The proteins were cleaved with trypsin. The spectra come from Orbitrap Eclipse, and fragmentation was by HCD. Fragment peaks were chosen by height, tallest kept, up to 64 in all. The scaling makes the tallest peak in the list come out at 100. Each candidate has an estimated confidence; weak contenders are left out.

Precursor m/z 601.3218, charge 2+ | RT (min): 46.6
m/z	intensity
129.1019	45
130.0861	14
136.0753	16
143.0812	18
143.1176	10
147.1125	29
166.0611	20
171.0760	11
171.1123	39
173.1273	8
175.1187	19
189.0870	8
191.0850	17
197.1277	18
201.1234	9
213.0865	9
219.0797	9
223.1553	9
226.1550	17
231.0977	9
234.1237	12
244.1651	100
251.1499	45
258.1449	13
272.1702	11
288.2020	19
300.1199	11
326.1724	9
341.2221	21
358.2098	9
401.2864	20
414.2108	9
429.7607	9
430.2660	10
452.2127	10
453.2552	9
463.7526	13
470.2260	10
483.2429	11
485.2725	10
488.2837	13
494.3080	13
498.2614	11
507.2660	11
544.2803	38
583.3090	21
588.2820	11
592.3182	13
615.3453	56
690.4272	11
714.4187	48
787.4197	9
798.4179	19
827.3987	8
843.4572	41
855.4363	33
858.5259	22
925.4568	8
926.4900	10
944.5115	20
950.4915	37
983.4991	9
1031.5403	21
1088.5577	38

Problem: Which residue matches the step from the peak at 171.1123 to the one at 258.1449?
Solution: A gap of 87.0326 fits serine (S), residue mass 87.0320.

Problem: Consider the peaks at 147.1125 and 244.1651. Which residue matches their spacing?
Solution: Observed difference: 97.0526. Matching residue: proline (P). Residue mass: 97.0528.

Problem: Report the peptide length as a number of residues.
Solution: Length: 12 residues.

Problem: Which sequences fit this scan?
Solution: LGSTEVANSVPK
How sure: 99%

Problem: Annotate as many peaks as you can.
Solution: 147.1125 (y(1)); 244.1651 (y(2)); 430.2660 (y(4)); 615.3453 (y(6)); 714.4187 (y(7)); 843.4572 (y(8)); 944.5115 (y(9)); 1031.5403 (y(10)); 1088.5577 (y(11)); 171.1123 (b(2)); 258.1449 (b(3)); 129.1019 (y(1)-H2O); 130.0861 (y(1)-NH3); 226.1550 (y(2)-H2O); 926.4900 (y(9)-H2O); 463.7526 (y(9)-H2O++); 507.2660 (y(10)-H2O++); 470.2260 (b(5)-H2O); 143.1176 (a(2)); 592.3182 (p-H2O++); 171.0760 (ST-H2O internal); 189.0870 (ST internal); 197.1277 (VP internal); 213.0865 (TE-H2O internal); 231.0977 (TE internal)